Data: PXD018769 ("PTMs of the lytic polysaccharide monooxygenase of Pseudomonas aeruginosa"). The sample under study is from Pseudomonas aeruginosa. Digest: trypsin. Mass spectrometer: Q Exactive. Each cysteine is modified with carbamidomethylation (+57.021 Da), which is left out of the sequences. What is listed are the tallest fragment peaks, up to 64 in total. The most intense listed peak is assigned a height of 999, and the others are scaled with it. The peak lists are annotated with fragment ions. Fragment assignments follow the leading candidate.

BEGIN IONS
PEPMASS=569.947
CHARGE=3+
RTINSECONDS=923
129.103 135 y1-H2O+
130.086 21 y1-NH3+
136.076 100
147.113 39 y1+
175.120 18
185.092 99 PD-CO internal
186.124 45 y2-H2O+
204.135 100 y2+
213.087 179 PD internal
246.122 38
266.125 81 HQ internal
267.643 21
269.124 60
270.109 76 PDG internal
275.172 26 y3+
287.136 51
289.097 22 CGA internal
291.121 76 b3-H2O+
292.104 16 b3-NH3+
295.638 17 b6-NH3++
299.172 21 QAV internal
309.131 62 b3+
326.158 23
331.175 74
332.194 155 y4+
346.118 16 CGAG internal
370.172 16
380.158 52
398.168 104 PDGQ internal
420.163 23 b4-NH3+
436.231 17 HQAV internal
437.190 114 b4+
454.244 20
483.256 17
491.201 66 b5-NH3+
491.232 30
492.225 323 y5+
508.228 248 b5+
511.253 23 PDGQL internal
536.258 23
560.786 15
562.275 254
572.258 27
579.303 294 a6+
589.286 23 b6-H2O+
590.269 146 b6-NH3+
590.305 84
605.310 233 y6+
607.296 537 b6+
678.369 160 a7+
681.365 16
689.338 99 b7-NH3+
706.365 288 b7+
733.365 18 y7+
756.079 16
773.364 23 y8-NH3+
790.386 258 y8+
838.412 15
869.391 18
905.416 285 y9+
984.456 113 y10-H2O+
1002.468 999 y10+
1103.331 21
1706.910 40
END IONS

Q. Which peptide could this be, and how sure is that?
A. {"GNHQAVVPDGQLCGAGK": 0.99}

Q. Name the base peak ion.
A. The peak at m/z 1002.468 is the ion y10+, which here means the last 10 residues (PDGQLCGAGK), charge 1+.